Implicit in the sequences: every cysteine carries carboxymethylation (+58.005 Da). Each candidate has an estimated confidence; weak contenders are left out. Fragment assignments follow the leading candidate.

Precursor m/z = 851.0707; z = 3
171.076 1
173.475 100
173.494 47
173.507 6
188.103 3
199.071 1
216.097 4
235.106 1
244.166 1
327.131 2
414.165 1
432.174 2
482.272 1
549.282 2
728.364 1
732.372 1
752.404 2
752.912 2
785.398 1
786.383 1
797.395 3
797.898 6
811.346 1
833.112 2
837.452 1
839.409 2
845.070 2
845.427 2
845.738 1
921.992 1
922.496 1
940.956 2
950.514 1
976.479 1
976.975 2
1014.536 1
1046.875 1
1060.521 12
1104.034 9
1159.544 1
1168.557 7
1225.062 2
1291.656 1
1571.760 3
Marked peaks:
mz,ion
732.372,y6
1571.760,y14
786.383,y14(2+)
940.956,y17(2+)
976.479,y18(2+)
1060.521,y20(2+)
1104.034,y21(2+)
1168.557,y22(2+)
216.097,b2
432.174,b4
1159.544,y22-18(2+)
199.071,b2-17
327.131,b3-18
414.165,b4-18
188.103,a2
845.070,precursor-18(3+)
976.975,y18(2+) iso1
Proposed peptide: NTESPAAATHPCGNPTVIEDVLEK
ID confidence: highly likely
Matched intensity: 22%
Bond coverage: 7 of 23
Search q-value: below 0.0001
Residues the ladder does not order: N1-T2, P5-A6, A8-H10, P11-I18, E19-K24

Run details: The sample was sourced from Sus scrofa. Recorded for this sample: material: vocal fold; treatment: decellularized. Peptides were produced with trypsin as the protease. Analysis was carried out on Orbitrap Fusion.